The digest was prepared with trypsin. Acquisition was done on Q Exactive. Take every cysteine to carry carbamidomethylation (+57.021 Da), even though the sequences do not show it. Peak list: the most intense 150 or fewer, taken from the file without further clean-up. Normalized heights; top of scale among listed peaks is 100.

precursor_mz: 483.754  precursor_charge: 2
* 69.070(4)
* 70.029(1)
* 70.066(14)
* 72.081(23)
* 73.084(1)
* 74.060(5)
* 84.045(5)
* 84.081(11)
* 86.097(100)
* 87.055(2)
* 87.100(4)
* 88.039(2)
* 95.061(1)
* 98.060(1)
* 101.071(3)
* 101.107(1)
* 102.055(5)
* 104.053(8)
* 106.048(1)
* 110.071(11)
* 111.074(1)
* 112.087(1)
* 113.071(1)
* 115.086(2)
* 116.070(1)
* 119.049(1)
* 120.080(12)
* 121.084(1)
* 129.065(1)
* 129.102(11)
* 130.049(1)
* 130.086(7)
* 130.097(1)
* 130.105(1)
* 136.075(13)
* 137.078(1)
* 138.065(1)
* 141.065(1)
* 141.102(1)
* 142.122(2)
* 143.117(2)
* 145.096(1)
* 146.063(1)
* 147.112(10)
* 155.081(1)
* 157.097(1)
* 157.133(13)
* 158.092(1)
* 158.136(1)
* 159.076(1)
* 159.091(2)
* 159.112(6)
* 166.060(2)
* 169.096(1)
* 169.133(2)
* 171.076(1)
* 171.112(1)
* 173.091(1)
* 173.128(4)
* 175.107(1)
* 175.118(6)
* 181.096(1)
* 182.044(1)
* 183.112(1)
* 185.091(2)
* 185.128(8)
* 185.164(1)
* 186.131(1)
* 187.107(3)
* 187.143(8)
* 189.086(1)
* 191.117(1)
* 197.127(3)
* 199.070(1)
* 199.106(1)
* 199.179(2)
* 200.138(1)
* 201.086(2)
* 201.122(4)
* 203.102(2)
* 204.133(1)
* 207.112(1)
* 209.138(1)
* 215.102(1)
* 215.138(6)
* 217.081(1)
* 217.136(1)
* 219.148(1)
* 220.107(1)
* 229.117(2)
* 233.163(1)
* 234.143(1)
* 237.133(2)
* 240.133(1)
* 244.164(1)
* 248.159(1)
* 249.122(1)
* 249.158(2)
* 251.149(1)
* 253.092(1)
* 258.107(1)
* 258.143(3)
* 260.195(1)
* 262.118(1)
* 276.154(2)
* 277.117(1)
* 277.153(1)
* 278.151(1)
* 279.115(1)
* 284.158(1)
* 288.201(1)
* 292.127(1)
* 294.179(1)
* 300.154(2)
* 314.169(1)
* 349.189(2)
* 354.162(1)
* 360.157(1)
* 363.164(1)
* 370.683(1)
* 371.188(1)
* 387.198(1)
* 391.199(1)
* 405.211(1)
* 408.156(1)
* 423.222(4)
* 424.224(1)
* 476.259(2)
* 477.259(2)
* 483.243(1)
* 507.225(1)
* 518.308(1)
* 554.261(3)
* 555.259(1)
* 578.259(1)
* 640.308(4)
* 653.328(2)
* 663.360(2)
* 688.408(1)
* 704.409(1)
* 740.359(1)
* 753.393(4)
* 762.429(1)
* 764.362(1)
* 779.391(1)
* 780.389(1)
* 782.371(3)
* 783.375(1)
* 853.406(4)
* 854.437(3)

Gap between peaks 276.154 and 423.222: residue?
Between the peaks lies a gap of 147.068, matching phenylalanine (F), for which the residue mass is 147.068.

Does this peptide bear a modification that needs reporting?
No modifications to list.

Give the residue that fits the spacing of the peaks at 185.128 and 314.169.
The interval measures 129.041 and matches glutamate (E), residue mass 129.043.

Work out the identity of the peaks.
147.112 -> y1 | 276.154 -> y2 | 423.222 -> y3 | 554.261 -> y4 | 653.328 -> y5 | 782.371 -> y6 | 853.406 -> y7 | 185.128 -> b2 | 314.169 -> b3 | 129.102 -> y1-18 | 130.086 -> y1-17 | 258.143 -> y2-18 | 405.211 -> y3-18 | 764.362 -> y6-18 | 157.133 -> a2 | 173.091 -> internal AE-28 | 201.086 -> internal AE | 201.122 -> internal EV-28 | 229.117 -> internal EV | 249.122 -> internal FE-28 | 277.117 -> internal FE | 279.115 -> internal MF | 300.154 -> internal AEV | 360.157 -> internal EVM | 408.156 -> internal MFE | 507.225 -> internal EVMF | 72.081 -> imm(V) | 84.045 -> imm(E-18) | 84.081 -> imm(K-17) | 86.097 -> imm(L/I) | 101.107 -> imm(K) | 102.055 -> imm(E) | 104.053 -> imm(M) | 120.080 -> imm(F) | 73.084 -> imm(V)+i | 87.100 -> imm(L/I)+i | 121.084 -> imm(F)+i | 158.136 -> a2+i | 186.131 -> b2+i | 424.224 -> y3+i | 783.375 -> y6+i

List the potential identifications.
IAEVMFEK (prob. 99%)

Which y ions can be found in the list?
y1, y2, y3, y4, y5, y6 and y7.

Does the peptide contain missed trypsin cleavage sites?
Missed cleavages: none.

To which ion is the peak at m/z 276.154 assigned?
The ion observed at m/z 276.154 is y2. It represents the last 2 residues (EK), charge 1+.

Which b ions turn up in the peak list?
b2 and b3.